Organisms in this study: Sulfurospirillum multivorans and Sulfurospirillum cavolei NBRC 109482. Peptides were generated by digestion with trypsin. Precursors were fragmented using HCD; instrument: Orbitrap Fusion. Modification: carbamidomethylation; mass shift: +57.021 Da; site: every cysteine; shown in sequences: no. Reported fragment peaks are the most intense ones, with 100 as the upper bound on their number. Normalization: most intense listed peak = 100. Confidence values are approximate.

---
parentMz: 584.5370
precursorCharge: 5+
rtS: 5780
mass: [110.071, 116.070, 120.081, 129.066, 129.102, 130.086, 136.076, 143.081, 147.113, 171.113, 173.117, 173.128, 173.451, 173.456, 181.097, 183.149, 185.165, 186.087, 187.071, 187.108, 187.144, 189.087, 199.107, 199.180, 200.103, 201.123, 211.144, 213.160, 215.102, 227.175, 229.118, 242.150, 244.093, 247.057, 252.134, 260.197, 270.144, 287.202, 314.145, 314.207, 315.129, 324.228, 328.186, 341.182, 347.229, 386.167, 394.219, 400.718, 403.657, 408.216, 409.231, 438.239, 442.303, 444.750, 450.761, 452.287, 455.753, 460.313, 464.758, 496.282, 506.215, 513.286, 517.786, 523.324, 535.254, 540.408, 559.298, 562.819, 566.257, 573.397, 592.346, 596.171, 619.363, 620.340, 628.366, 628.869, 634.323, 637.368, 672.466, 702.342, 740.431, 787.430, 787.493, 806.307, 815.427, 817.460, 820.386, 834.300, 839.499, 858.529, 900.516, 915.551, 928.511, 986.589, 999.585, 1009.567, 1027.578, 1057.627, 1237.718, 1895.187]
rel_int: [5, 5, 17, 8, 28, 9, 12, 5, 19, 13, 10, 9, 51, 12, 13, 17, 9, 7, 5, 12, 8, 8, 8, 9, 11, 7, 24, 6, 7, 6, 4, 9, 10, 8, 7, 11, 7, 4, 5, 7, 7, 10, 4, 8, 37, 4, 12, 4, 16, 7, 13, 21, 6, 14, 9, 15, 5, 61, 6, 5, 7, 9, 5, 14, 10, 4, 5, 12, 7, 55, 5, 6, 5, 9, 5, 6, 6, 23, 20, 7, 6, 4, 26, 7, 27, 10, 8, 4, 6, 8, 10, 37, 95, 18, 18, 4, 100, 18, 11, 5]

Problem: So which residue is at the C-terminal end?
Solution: Lysine [K].

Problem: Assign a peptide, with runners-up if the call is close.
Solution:
- STEIRDLLVPLLQANPTAAGADVILSLK (99%)

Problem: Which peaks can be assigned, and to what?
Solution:
* 1027.58 = b9+
* 928.51 = b8+
* 460.31 = y4+
* 573.40 = y5+
* 915.55 = y9+
* 347.23 = y3+
* 129.10 = y1-H2O+
* 815.43 = b7+
* 787.49 = y7+
* 211.14 = int. PL
* 637.37 = int. PLLQAN
* 672.47 = y6+
* 147.11 = y1+
* 999.59 = a9+
* 1057.63 = y11+
* 986.59 = y10+
* 183.15 = int. PL-CO
* 452.29 = int. PLLQ
* 523.32 = int. PLLQA
* 181.10 = int. PT-H2O
* 171.11 = int. PT-CO
* 562.82 = b10++
* 187.11 = int. DV-CO
* 1237.72 = b11+
* 260.20 = y2+
* 200.10 = int. QA
* 324.23 = int. PLL
* 900.52 = a8+
* 244.09 = int. GAD
* 185.17 = int. LV-CO
* 199.18 = int. LL-CO
* 130.09 = y1-NH3+
* 242.15 = int. LQ
* 173.13 = int. LS-CO
* 199.11 = int. PT
* 858.53 = y8+
* 189.09 = b2+
* 129.07 = int. AG
* 341.18 = int. PTAA
* 315.13 = int. AGAD
* 314.21 = int. ILS
* 408.22 = b7++
* 702.34 = b6+
* 215.10 = int. DV
* 186.09 = int. AN
* 252.13 = int. PTA-H2O
* 201.12 = int. LS
* 270.14 = int. PTA
* 213.16 = int. LV
* 227.18 = int. LL
* 464.76 = b8++
* 628.87 = y13++ iso1
* 442.30 = y4-H2O+
* 455.75 = b8-H2O++
* 628.37 = y13++
* 143.08 = int. AA
* 187.07 = int. AD
* 314.15 = int. QAN
* 619.36 = b11++
* 787.43 = a7+
* 1009.57 = b9-H2O+
* 287.20 = y5++
* 229.12 = int. DL
* 328.19 = int. DVI

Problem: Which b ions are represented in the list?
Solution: b2, b6, b7, b8, b9, b10 and b11.